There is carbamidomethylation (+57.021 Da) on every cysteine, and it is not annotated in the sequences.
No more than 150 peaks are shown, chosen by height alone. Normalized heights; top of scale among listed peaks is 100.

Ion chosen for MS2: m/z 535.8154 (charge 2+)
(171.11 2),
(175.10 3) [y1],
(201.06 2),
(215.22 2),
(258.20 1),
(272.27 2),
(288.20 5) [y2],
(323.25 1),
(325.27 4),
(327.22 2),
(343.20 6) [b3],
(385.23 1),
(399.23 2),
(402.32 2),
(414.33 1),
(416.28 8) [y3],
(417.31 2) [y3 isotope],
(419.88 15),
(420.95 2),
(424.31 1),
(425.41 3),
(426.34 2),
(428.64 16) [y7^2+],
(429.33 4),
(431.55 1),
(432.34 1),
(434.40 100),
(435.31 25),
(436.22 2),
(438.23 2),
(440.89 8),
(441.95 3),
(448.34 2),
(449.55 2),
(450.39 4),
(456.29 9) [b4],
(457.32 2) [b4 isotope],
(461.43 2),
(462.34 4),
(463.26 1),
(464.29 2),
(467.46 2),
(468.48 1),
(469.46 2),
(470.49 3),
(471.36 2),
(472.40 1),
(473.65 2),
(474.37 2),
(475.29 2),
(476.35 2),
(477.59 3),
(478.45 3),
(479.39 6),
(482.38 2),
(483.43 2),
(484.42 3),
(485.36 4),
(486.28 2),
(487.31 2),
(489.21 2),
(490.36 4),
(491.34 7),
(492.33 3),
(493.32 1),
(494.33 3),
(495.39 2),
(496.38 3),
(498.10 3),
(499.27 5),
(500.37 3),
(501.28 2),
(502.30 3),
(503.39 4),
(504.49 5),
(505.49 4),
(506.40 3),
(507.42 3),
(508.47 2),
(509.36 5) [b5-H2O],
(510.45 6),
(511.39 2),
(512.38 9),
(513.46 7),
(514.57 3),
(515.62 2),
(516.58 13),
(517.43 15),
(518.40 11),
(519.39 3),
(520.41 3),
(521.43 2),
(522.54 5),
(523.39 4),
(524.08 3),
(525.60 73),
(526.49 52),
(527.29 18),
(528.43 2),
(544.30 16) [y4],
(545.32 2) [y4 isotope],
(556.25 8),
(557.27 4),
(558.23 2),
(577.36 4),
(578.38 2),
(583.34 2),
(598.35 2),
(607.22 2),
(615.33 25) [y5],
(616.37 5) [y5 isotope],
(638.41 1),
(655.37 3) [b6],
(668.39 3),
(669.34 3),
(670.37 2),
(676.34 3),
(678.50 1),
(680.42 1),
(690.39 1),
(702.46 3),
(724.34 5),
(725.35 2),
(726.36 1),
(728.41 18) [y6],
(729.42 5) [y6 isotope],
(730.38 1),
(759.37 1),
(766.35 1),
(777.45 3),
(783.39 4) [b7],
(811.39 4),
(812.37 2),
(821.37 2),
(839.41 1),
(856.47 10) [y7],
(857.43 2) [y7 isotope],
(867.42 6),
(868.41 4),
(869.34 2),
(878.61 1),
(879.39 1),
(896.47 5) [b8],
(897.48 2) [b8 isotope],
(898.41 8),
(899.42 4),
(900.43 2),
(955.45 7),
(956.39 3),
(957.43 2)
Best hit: LTQLAQQLR
Reliability: very strong
Formula: C46H83N15O14; Calculated mass: 1069.6244 Da; Intensity explained: 19%; Cleavages seen: 7 of 8; Neutral mass: 1069.616 Da; Residues whose order the peaks leave open: L1-T2

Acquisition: The peptides come from proteins digested with trypsin. Data acquired on LTQ Orbitrap Velos. Fragment tolerance: 0.5 m/z.